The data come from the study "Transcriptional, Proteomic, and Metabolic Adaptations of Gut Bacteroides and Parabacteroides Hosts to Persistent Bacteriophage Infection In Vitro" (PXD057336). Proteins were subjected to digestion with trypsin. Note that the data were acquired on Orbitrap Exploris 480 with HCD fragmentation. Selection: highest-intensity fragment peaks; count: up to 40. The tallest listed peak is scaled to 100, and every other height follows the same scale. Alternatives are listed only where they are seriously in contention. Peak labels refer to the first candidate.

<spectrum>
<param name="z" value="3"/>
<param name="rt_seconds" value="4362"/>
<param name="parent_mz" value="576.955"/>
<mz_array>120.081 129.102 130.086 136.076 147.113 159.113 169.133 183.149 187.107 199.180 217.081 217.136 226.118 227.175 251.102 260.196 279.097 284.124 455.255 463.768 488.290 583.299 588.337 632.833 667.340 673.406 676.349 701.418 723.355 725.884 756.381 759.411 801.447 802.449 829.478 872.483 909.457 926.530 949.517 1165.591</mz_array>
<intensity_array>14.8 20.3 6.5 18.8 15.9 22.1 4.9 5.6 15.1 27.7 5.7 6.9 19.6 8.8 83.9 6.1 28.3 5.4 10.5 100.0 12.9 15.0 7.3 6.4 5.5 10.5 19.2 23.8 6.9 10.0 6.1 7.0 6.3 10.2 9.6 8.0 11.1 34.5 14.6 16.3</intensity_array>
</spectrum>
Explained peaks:
mz,ion
147.113,y1 +K
260.196,y2 +L
488.290,y4 +PM
673.406,y6 +GK
802.449,y7 +E
949.517,y8 +F
1165.591,y10 +SE
583.299,y10++
632.833,y11++ +V
676.349,y12++ +S
725.884,y13++ +V
279.097,b2 +DY
129.102,y1-H2O
130.086,y1-NH3
667.340,y12-H2O++
251.102,a2
159.113,int VS-CO
187.107,int VS
217.081,int SE
120.081,Imm-F
136.076,Imm-Y
Possible peptides:
1. DYVSVSEFEGKPMLK (99%)
Modified residues: none; Elemental formula: C78H121N17O25S; Intensity explained: 54%; Backbone bonds with an ion: 10 of 14; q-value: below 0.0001; Precursor neutral mass: 1727.843 Da; Order taken from the database: D1-Y2, S6-E7, G10-K11, P12-M13
Likely interfering peptide: LLPQIEAQLK (2+), giving b2 227.175, y5 588.337, y6 701.418, y7 829.478, y8 926.530